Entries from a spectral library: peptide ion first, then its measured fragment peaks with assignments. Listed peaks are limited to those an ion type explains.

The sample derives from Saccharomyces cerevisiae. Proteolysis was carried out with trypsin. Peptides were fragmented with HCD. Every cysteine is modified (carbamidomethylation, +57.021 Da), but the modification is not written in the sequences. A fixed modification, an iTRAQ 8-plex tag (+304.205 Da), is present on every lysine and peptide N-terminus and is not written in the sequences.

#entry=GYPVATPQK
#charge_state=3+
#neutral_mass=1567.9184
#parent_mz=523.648
525.299;1.00[b2] 451.320;0.27[y1] 362.236;0.25[b1] 497.304;0.25[a2] 721.421;0.16[b4] 579.379;0.15[y2]
676.431;0.13[y3] 562.352;0.10[y2-17] 693.426;0.09[a4] 305.214;0.08[cleaved tag] 338.719;0.06[y3^2] 792.458;0.05[b5]
226.119;0.04[int PQ] 622.352;0.04[b3] 169.133;0.03[int PV-28] 136.076;0.03[imm(Y)] 330.206;0.03[y3-17^2] 281.680;0.03[y2-17^2]
198.124;0.02[int PQ-28] 561.368;0.02[y2-18] 197.128;0.02[int PV] 334.241;0.02[a1] 171.113;0.01[int VA]
Probability correct: 0.99

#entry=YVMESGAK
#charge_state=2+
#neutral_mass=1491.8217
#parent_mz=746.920
468.277;1.00[b1] 567.346;0.58[b2] 440.282;0.49[a1] 305.214;0.42[cleaved tag] 827.428;0.30[b4] 451.320;0.28[y1]
666.410;0.27[y4] 698.386;0.26[b3] 579.378;0.19[y3] 539.351;0.15[a2] 926.492;0.15[y6] 795.452;0.11[y5]
522.357;0.11[y2] 914.460;0.10[b5] 971.481;0.10[b6] 1042.518;0.08[b7] 1025.561;0.07[y7] 799.433;0.07[a4]
670.392;0.05[a3] 777.441;0.04[y5-18]
Probability correct: 0.99

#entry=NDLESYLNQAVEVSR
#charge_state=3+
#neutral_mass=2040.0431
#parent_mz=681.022
534.284;1.00[b2] 845.432;0.43[b5-18] 647.368;0.33[b3] 776.411;0.32[b4] 902.468;0.29[y8] 863.443;0.28[b5]
660.368;0.28[y6] 589.330;0.23[y5] 175.119;0.17[y1] 490.262;0.16[y4] 361.219;0.16[y3] 419.257;0.12[b1]
243.109;0.12[int NQ] 245.124;0.11[y2-17] 788.426;0.11[y7] 262.151;0.10[y2] 1015.552;0.10[y9] 998.515;0.09[a6]
229.118;0.09[int DL] 314.146;0.08[int NQA] 1026.509;0.07[b6] 1008.495;0.07[b6-18] 885.442;0.07[y8-17] 748.415;0.06[a4]
835.448;0.06[a5] 771.401;0.05[y7-17] 158.092;0.05[y1-17] 300.156;0.05[int AVE] 201.123;0.05[int DL-28] 619.373;0.05[a3]
171.113;0.05[int AV] 344.193;0.04[y3-17]
Probability correct: 0.99

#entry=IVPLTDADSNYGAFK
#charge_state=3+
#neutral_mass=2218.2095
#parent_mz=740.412
517.367;1.00[b2] 418.298;0.52[b1] 451.320;0.24[y1] 598.388;0.19[y2] 727.504;0.18[b4] 726.447;0.15[y4]
390.303;0.14[a1] 305.214;0.11[cleaved tag] 294.181;0.08[int PLT-18] 427.219;0.08[int PLTD] 943.578;0.07[b6] 217.082;0.06[int TD]
183.149;0.05[int PL-28] 699.509;0.05[a4] 489.372;0.05[a2] 669.425;0.05[y3] 221.092;0.04[int YG] 828.552;0.04[b5]
211.144;0.04[int PL] 613.282;0.04[int PLTDAD] 187.071;0.04[int DA] 403.146;0.03[int TDAD] 312.192;0.03[int PLT] 159.076;0.03[int DA-28]
889.509;0.03[y5] 278.113;0.03[int NY] 302.098;0.03[int DAD] 250.118;0.03[int NY-28] 594.305;0.02[y8-18^2] 203.066;0.02[int DS]
Probability correct: 0.99

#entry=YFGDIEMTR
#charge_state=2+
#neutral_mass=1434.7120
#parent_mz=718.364
649.334;1.00[y5] 175.119;0.72[y1] 787.395;0.49[b4] 407.207;0.37[y3] 320.124;0.24[int FGD] 305.214;0.20[cleaved tag]
259.140;0.18[y2-17] 468.278;0.17[b1] 390.180;0.17[y3-17] 136.076;0.14[imm(Y)] 276.166;0.11[y2] 440.283;0.11[a1]
158.092;0.10[y1-17] 764.359;0.10[y6] 968.451;0.10[y8]
Probability correct: 0.99